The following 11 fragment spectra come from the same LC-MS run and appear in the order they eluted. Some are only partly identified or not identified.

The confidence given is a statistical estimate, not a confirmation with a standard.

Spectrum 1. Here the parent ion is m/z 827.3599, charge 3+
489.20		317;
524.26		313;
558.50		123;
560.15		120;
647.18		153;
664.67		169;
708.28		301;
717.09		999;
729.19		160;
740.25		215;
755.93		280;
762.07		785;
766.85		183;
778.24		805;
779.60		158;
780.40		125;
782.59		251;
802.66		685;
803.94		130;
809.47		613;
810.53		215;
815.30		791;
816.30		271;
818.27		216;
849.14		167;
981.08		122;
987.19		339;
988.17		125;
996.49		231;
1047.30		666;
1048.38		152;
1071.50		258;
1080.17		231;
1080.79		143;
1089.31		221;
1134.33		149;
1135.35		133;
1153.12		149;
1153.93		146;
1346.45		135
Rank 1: (tmt)-M(ox)S(ph)PMGTASGSNSPTSDSASVQR
Confidence: low
Other contenders: (tmt)-M(ox)SPMGTASGSNS(ph)PTSDSASVQR (very low); (tmt)-M(ox)SPMGTASGS(ph)NSPTSDSASVQR (very low); (tmt)-M(ox)SPMGTAS(ph)GSNSPTSDSASVQR (very low)
Localization is not certain.
Interpreted peaks, taking the likeliest candidate: 489.20 (y4), 524.26 (y10(2+)), 560.15 (y5), 647.18 (y6), 664.67 (b11-H2O(2+)), 708.28 (b12-H2O(2+)), 717.09 (b12(2+)), 740.25 (y15(2+)), 762.07 (y7), 849.14 (y8), 987.19 (b18-H2O(2+)), 996.49 (b18(2+)), 1047.30 (y10), 1048.38 (y10 13C), 1089.31 (b20(2+)), 1134.33 (y11 or b10-H3PO4), 1153.12 (b21(2+)), 1346.45 (b11)

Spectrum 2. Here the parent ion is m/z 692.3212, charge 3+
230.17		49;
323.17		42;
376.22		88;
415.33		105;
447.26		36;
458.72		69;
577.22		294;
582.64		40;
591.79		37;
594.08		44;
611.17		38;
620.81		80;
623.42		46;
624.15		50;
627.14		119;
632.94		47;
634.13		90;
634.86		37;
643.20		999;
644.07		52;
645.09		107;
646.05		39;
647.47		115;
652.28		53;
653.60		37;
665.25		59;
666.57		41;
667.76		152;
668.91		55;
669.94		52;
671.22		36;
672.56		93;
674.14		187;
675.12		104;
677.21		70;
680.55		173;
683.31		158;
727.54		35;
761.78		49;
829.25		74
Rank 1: (tmt)-SQSDS(ph)PPAS(ph)PSPTAK(tmt)
Confidence: low
Other contenders: (tmt)-SQS(ph)DS(ph)PPASPSPTAK(tmt) (very low); (tmt)-S(ph)QSDS(ph)PPASPSPTAK(tmt) (very low)
Localization is not certain.
Interpreted peaks, taking the likeliest candidate: 323.17 (y4(2+)), 376.22 (y1), 415.33 (y6(2+)), 447.26 (y2), 627.14 (y4-H2O), 645.09 (y4), 646.05 (y4 13C), 666.57 (b11-H3PO4(2+)), 672.56 (b10(2+)), 829.25 (y6)

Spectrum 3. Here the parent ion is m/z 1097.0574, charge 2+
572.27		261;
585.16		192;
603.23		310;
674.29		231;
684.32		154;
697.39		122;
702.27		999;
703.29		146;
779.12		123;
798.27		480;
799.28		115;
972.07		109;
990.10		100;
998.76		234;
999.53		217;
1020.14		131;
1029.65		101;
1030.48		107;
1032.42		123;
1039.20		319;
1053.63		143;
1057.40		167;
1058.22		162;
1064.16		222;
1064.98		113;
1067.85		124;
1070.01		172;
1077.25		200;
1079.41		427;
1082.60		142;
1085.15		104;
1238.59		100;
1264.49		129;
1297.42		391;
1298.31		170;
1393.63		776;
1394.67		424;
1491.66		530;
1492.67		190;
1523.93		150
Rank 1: (tmt)-GQSTVPPC(cam)TAS(ph)PEPVK(tmt)
Confidence: medium
Other contenders: (tmt)-GQSTVPPC(cam)T(ph)ASPEPVK(tmt) (very low)
Localization is not certain.
Interpreted peaks, taking the likeliest candidate: 572.27 (y3), 585.16 (b4-H2O), 603.23 (b4), 674.29 (a5), 684.32 (b5-H2O or y4-NH3), 702.27 (b5), 703.29 (b5 13C), 798.27 (y5), 1297.42 (y9), 1298.31 (y9 13C), 1393.63 (y11-H3PO4), 1491.66 (y11)

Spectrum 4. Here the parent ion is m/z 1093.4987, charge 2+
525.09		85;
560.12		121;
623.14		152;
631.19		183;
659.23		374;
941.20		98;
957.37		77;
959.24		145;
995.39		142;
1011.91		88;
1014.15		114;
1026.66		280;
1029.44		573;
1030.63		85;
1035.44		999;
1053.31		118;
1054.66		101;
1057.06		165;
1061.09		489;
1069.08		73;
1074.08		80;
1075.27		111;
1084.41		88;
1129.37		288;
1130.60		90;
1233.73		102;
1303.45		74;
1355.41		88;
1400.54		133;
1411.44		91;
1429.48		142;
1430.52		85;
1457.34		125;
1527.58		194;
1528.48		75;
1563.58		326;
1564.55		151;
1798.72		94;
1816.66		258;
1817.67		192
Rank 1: (tmt)-GESGVPEEDTGLYPSS(ph)PR
Confidence: medium
Other contenders: (tmt)-GESGVPEEDTGLYPS(ph)SPR (very low)
Localization is not certain.
Interpreted peaks, taking the likeliest candidate: 525.09 (y5-H3PO4), 560.12 (b4), 623.14 (y5), 631.19 (a5), 659.23 (b5), 957.37 (b17-H3PO4(2+)), 959.24 (y9-H3PO4), 1084.41 (prec-H2O(2+)), 1129.37 (b9), 1400.54 (b12), 1429.48 (y13-H3PO4), 1527.58 (y13), 1563.58 (b13), 1564.55 (b13 13C), 1816.66 (b16-H3PO4), 1817.67 (b16-H3PO4 13C)

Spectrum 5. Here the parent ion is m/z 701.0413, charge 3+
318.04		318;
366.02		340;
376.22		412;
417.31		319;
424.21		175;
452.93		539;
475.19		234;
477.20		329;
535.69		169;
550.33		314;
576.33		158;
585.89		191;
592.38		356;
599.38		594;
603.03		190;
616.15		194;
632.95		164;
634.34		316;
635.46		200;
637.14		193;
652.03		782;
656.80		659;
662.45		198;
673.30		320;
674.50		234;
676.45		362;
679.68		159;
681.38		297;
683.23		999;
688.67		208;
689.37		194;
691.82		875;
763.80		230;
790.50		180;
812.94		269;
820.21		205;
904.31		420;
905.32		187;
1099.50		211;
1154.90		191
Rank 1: (tmt)-GHPALQAPS(ph)LEDVTK(tmt)
Confidence: high
Interpreted peaks: 376.22 (y1), 417.31 (b6(2+)), 424.21 (b2), 452.93 (b7(2+)), 477.20 (y2), 535.69 (b9-H3PO4(2+)), 550.33 (y8-H3PO4(2+) or y7(2+)), 576.33 (y3), 585.89 (y9-H3PO4(2+)), 592.38 (b4 or b10-H3PO4(2+)), 599.38 (y8(2+)), 656.80 (b11-H3PO4(2+)), 763.80 (b13-H3PO4(2+) or b12(2+)), 812.94 (b13(2+)), 820.21 (y5), 904.31 (b7), 905.32 (b7 13C), 1099.50 (y8-H3PO4)

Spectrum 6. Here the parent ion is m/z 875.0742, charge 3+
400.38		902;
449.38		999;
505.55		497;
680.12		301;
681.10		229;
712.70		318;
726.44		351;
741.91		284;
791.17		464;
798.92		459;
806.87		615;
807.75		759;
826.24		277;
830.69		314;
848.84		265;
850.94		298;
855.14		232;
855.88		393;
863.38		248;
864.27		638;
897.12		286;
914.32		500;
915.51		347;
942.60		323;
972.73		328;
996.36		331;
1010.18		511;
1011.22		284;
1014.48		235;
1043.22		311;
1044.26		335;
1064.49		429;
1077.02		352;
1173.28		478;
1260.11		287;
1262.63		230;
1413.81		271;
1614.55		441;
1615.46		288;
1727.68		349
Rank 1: (tmt)-RQS(ph)TDLPTGWEEAYTFEGAR
Confidence: medium
Other contenders: (tmt)-RQST(ph)DLPTGWEEAYTFEGAR (very low)
Localization is not certain.
Interpreted peaks, taking the likeliest candidate: 400.38 (b5-H3PO4(2+)), 449.38 (b5(2+)), 505.55 (b6(2+) or b7-H3PO4(2+)), 680.12 (y6), 726.44 (b10(2+)), 741.91 (b11-H3PO4(2+)), 791.17 (b11(2+)), 807.75 (y14(2+)), 826.24 (y7-NH3), 855.88 (b12(2+)), 864.27 (y15(2+)), 897.12 (b5), 914.32 (y8), 915.51 (y8 13C), 972.73 (b14(2+)), 1010.18 (b6), 1011.22 (b6 13C), 1043.22 (y9)

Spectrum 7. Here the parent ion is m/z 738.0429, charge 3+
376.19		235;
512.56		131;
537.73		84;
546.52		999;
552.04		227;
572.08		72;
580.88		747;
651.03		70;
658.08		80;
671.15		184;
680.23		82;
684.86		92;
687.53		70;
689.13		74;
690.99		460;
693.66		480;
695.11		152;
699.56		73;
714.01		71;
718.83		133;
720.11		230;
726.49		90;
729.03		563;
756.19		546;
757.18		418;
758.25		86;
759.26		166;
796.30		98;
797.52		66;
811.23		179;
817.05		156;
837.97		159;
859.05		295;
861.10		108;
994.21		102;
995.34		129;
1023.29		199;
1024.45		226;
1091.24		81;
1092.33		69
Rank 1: (tmt)-FHLEPTS(ph)PPTTDGFK(tmt)
Confidence: fairly high
Interpreted peaks: 376.19 (y1), 546.52 (y8(2+)), 552.04 (b7-H2O(2+)), 580.88 (y9-H3PO4(2+)), 658.08 (b9(2+)), 671.15 (y10-H2O(2+)), 680.23 (y10(2+)), 695.11 (y4), 699.56 (b10-H2O(2+)), 729.03 (y11(2+)), 756.19 (b4), 759.26 (b11(2+)), 796.30 (y5), 817.05 (b12(2+)), 994.21 (y7), 1023.29 (b7-H3PO4), 1091.24 (y8), 1092.33 (y8 13C)

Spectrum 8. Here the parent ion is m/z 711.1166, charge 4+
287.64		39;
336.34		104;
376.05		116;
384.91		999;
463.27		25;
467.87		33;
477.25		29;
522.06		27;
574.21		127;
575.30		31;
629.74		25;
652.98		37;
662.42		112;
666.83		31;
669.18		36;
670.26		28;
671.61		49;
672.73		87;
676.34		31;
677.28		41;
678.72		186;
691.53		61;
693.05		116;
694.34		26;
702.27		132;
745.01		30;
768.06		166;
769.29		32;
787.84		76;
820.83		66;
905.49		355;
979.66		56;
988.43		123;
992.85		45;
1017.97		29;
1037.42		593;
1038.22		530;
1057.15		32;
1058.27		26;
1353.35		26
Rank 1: (tmt)-MPDEPEEPVVTVSS(ph)PAVPPPTK(tmt)
Confidence: medium
Other contenders: (tmt)-MPDEPEEPVVTVS(ph)SPAVPPPTK(tmt) (very low)
Localization is not certain.
Interpreted peaks, taking the likeliest candidate: 336.34 (y4(2+)), 376.05 (y1), 384.91 (y5(2+)), 477.25 (y2), 574.21 (y3), 575.30 (y3 13C), 702.27 (b4), 768.06 (b12-H2O(2+) or y5), 988.43 (b17-H3PO4(2+) or b16(2+)), 1037.42 (b17(2+)), 1057.15 (b7), 1058.27 (b7 13C)

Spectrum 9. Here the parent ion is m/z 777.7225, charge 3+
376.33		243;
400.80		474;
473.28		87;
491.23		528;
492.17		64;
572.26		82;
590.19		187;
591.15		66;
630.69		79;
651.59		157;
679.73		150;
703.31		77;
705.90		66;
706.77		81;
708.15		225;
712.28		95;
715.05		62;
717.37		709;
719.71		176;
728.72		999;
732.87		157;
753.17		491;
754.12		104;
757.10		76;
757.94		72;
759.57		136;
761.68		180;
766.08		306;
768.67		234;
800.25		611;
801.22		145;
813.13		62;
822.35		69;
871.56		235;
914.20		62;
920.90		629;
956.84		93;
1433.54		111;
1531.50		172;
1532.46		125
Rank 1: (tmt)-GTPSS(ph)GGFDDSTLPLVDK(tmt)
Confidence: very low
Other contenders: (tmt)-GT(ph)PSSGGFDDSTLPLVDK(tmt) (very low); (tmt)-GTPS(ph)SGGFDDSTLPLVDK(tmt) (very low); (tmt)-GTPSSGGFDDS(ph)TLPLVDK(tmt) (very low)
Localization is not certain.
Interpreted peaks, taking the likeliest candidate: 376.33 (y1), 400.80 (y5(2+)), 473.28 (y2-H2O), 491.23 (y2), 492.17 (y2 13C), 572.26 (b4 or y3-H2O), 590.19 (y3), 591.15 (y3 13C), 703.31 (y4), 717.37 (b13-H3PO4(2+)), 757.10 (b13-H2O(2+)), 766.08 (b13(2+) or b14-H3PO4(2+)), 768.67 (y12(2+)), 800.25 (y5), 801.22 (y5 13C), 822.35 (b15-H3PO4(2+)), 871.56 (b15(2+) or y14-H2O(2+)), 920.90 (b16(2+)), 1433.54 (b13-H3PO4), 1531.50 (b13), 1532.46 (b13 13C)

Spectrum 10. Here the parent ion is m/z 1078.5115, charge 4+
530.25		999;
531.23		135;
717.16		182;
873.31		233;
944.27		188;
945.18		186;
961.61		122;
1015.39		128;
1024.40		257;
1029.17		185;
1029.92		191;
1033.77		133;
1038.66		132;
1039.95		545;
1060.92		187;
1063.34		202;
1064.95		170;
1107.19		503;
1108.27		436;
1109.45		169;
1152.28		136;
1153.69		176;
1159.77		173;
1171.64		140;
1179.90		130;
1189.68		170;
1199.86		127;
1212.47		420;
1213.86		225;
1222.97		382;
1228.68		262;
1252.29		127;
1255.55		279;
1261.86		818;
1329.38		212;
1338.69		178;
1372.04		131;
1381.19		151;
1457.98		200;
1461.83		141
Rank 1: (tmt)-TAEDAGVAYPSVEDSQEVC(cam)TTSFSTS(ph)PPSQLMVPGK(tmt)
Confidence: very low
Other contenders: (tmt)-TAEDAGVAYPSVEDS(ph)QEVC(cam)TTSFSTSPPSQLMVPGK(tmt) (very low); (tmt)-TAEDAGVAYPS(ph)VEDSQEVC(cam)TTSFSTSPPSQLMVPGK(tmt) (very low)
Localization is not certain.
Interpreted peaks, taking the likeliest candidate: 530.25 (y3), 531.23 (y3 13C), 717.16 (b5), 873.31 (b7 or y6), 944.27 (b8), 1039.95 (b18(2+)), 1107.19 (b9), 1108.27 (b9 13C), 1372.04 (b24-H2O(2+)), 1381.19 (b24(2+)), 1461.83 (y25-H3PO4(2+))

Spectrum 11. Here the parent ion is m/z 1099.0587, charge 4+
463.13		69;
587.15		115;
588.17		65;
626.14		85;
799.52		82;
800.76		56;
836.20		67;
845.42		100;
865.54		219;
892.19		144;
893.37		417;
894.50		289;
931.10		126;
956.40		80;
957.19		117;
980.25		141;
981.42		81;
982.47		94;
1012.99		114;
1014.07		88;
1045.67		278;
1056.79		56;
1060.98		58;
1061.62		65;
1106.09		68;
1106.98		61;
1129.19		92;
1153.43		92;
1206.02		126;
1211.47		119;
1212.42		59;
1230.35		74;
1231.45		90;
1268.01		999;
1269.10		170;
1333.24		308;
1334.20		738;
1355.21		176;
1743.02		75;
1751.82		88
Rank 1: (tmt)-K(tmt)LDDQS(ph)EDEALELEGPLIMPGSGSIYSSPGLYSK(tmt)
Confidence: fairly high
Interpreted peaks: 463.13 (y2), 587.15 (b1), 626.14 (y3), 799.52 (b9(2+)), 892.19 (b11(2+)), 893.37 (y6), 894.50 (y6 13C), 956.40 (b12(2+)), 980.25 (y7), 981.42 (y7 13C), 1012.99 (b13(2+)), 1056.79 (b15-H3PO4(2+)), 1211.47 (b17(2+)), 1230.35 (y9), 1268.01 (b18(2+)), 1333.24 (b19(2+))

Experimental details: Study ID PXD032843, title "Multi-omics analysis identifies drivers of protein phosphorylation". The sample analysed here came from Mus musculus. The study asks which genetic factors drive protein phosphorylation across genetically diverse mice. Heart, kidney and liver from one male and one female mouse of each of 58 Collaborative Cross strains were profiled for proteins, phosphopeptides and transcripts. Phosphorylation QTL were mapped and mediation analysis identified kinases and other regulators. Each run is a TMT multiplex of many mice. The sample: strain: Collaborative Cross strains (mixed in multiplex); material: liver; treatment: fasted 6 hours; extract: Fe-NTA phosphopeptide enrichment; multiplexed samples: male and female mice of 58 Collaborative Cross strains plus pooled reference. Proteins were cut into peptides with trypsin. For these spectra the fragmentation method was CID. MS2 resolution: low (0.5 m/z tolerance).